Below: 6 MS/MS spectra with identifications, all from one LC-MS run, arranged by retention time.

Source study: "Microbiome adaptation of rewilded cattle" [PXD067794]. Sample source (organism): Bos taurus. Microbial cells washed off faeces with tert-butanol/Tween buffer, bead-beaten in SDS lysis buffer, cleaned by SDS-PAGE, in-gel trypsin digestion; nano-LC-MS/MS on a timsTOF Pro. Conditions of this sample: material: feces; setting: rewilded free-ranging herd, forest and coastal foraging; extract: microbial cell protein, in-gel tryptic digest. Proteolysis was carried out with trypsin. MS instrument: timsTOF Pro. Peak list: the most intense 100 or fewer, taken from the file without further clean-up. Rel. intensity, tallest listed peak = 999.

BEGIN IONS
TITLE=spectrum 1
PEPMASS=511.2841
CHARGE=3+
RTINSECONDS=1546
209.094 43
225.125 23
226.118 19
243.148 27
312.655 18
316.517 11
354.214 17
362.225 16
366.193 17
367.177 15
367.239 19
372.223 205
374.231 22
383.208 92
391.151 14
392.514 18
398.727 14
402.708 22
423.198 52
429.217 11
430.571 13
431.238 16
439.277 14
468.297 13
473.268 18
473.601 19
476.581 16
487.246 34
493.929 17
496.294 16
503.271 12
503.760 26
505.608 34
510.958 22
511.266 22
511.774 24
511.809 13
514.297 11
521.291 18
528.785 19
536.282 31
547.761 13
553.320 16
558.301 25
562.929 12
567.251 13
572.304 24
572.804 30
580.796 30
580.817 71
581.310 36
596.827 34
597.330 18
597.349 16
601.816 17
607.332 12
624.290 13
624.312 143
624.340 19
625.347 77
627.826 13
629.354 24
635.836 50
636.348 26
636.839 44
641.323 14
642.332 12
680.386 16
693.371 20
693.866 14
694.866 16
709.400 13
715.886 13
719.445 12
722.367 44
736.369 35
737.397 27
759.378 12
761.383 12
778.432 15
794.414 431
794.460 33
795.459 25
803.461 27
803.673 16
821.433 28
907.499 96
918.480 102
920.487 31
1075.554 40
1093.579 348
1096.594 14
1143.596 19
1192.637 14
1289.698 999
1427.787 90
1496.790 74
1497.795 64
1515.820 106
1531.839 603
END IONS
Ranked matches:
- NKPVWIGLHDPQK (0.99)
Matched peaks:
1289.698,y11+
1531.839,prec+
794.414,y7+
1093.579,y9+
372.223,y3+
624.312,y5+
907.499,y8+
383.208,int. PVW
625.347,b5+
580.817,b10++
423.198,int. GLHD
1075.554,y9-H2O+
505.608,prec-NH3+++
487.246,y4+
596.827,y10++
572.804,b10-NH3++ M+1
243.148,b2+
737.397,y6+
636.348,y11-H2O++
572.304,b10-NH3++
693.371,b12++
473.601,y12+++ M+1
1143.596,b10-NH3+
226.118,b2-NH3+
597.330,y10++ M+1
312.655,y5++
473.268,y12+++
354.214,y3-H2O+
597.349,a5+
496.294,int. PVWI
778.432,b7-NH3+
1192.637,y10+
430.571,y11+++
709.400,y12++
607.332,b5-H2O+
514.297,b9-H2O++

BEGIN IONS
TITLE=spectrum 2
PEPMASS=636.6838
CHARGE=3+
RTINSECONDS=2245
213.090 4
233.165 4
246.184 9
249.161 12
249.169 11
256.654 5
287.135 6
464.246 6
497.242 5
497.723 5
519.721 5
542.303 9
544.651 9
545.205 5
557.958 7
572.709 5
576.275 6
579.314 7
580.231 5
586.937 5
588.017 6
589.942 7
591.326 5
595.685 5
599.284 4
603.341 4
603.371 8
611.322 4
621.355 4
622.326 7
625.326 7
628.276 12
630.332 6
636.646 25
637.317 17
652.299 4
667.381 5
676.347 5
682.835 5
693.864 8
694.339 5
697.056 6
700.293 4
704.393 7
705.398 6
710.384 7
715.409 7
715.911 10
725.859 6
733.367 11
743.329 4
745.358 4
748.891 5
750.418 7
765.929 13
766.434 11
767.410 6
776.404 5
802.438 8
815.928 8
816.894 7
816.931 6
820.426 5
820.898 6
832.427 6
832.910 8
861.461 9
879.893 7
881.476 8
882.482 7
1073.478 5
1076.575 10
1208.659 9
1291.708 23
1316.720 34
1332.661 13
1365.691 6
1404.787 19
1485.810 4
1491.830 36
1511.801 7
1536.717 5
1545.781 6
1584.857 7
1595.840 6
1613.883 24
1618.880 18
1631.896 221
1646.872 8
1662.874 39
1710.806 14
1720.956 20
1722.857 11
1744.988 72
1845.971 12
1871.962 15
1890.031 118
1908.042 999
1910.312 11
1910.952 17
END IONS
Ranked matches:
- YLTTLKNLRETAEEVK (0.90)
Matched peaks:
1908.042,prec+
1631.896,y14+
1744.988,y15+
1662.874,b14+
1316.720,y11+
1613.883,y14-H2O+
1404.787,b12+
765.929,y13++
249.161,a2+
766.434,y13++ M+1
715.911,y12++ M+1
246.184,y2+
881.476,b15++
715.409,y12++
676.347,y6+
667.381,b11++

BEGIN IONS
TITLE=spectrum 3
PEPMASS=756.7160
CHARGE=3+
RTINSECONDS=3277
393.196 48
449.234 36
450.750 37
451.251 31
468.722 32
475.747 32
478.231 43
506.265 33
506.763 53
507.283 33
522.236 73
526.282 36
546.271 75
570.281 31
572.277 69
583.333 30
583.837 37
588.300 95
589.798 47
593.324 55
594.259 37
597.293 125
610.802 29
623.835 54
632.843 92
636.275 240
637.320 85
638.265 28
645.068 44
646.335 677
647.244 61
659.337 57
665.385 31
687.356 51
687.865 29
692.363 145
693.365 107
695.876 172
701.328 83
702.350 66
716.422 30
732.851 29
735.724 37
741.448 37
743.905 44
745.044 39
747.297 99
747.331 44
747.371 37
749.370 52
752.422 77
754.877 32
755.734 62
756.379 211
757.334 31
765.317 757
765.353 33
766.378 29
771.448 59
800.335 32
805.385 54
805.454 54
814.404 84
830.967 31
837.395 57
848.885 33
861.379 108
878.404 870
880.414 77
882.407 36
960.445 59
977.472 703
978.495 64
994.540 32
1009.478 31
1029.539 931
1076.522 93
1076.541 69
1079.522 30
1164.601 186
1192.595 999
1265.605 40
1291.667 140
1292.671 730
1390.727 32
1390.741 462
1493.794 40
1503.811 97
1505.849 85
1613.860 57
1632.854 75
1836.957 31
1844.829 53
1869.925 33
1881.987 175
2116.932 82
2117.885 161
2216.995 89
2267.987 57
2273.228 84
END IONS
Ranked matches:
- QLRPLYEEYVVLENEM(ox)AR (0.99)
Matched peaks:
1192.595,b9+
1029.539,b8+
878.404,y7+
765.317,y6+
977.472,y8+
646.335,b10++
1390.741,b11+
636.275,y5+
1164.601,a9+
695.876,b11++
1291.667,b10+
861.379,y7-NH3+
747.297,y6-H2O+
1503.811,b12+
588.300,b9-NH3++
637.320,b10-H2O++
814.404,y7-CH4SO+
752.422,b12++
1632.854,b13+
522.236,y4+
572.277,y5-CH4SO+
1076.541,y9+
771.448,b6+
960.445,y8-NH3+
506.763,b8-NH3++
687.356,b11-NH3++
393.196,y3+
743.905,b12-NH3++
450.750,b7++
506.265,b8-H2O++
451.251,b7++ M+1

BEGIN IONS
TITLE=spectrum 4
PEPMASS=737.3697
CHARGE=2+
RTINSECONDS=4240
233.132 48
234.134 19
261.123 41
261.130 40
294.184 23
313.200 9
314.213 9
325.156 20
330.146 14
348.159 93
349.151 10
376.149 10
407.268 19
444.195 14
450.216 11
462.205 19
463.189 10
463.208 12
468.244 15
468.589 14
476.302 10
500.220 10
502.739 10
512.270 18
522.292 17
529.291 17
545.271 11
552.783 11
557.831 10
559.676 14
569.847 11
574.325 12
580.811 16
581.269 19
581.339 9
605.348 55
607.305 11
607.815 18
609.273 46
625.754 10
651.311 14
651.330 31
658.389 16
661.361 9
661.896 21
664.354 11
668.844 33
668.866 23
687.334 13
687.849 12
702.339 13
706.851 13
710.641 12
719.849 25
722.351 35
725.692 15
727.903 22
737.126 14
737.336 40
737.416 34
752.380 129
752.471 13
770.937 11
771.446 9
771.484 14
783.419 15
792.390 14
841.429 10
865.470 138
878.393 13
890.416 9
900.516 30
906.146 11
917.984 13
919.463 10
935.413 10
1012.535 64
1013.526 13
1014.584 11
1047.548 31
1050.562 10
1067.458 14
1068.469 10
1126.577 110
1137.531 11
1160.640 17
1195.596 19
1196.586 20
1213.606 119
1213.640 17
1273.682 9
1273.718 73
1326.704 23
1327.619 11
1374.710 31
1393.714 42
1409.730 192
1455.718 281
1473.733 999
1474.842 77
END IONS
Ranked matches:
- M(ox)LSNFLTEDLFK (0.99)
Matched peaks:
1473.733,prec+
865.470,y7+
752.380,y6+
1213.606,y10+
1126.577,y9+
348.159,b3+
1012.535,y8+
233.132,a2+
609.273,b5+
261.130,b2+
722.351,b6+
651.330,y5+
294.184,y2+
1326.704,y11+
1196.586,y10-NH3+
234.134,a2+ M+1
407.268,y3+
462.205,b4+
1195.596,y10-H2O+
522.292,y4+
330.146,b3-H2O+
444.195,b4-H2O+
1067.458,b9+
463.208,b4+ M+1
545.271,b5-CH4SO+
607.305,y10++
1327.619,b11+
349.151,int. SNF
935.413,b8-NH3+
1068.469,b9+ M+1

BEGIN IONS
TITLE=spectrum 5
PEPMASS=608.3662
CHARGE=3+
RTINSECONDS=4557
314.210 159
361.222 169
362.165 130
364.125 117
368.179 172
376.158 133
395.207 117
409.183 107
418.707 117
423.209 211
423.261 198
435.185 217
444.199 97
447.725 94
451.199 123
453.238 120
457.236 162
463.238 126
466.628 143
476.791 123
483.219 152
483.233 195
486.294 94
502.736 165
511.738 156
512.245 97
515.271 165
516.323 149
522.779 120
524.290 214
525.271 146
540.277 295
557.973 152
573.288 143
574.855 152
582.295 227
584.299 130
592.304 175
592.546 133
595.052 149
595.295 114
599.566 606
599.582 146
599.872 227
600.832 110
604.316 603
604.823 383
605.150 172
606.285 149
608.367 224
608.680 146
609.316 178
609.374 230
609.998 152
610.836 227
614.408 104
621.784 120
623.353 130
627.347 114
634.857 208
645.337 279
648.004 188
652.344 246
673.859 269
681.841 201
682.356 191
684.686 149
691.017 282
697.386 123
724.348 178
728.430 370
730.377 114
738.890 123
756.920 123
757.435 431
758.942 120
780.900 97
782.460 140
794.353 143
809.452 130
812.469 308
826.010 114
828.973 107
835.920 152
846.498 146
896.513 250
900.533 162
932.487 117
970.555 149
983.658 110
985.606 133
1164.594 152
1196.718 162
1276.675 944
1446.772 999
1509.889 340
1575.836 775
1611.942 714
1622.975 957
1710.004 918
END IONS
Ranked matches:
- LSLEIALLELQIDKPK (0.90)
Matched peaks:
1622.975,y14+
1710.004,y15+
728.430,y6+
1509.889,y13+
608.367,prec+++
1196.718,y10+
314.210,b3+
970.555,y8+
846.498,y15-H2O++

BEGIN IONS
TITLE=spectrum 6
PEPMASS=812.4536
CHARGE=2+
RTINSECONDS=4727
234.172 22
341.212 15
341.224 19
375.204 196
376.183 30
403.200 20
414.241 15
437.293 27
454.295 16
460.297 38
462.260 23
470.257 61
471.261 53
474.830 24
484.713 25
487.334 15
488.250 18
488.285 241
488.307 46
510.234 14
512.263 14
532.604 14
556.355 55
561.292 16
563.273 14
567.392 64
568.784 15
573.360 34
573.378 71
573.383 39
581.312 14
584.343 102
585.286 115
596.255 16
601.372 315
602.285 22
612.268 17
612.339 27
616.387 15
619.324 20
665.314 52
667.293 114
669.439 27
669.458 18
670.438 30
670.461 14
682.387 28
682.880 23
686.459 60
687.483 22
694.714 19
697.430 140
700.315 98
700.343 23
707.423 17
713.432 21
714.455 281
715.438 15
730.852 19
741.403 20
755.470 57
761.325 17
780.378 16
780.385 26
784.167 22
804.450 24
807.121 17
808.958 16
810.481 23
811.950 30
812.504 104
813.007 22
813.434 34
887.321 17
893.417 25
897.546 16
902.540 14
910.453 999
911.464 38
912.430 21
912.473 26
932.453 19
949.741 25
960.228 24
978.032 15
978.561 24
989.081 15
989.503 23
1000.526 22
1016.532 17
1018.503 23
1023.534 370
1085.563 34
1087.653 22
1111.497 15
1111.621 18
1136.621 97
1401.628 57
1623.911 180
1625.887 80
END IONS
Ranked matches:
- LFNLLLPLDPEDPK (0.99)
Matched peaks:
910.453,y8+
1023.534,y9+
601.372,b5+
714.455,b6+
488.285,b4+
375.204,b3+
697.430,b6-NH3+
585.286,y5+
667.293,int. PLDPED
584.343,b5-NH3+
700.315,y6+
1136.621,y10+
573.378,a5+
686.459,a6+
911.464,y8+ M+1
682.387,y12++
912.473,y8+ M+2
893.417,y8-NH3+
512.263,y9++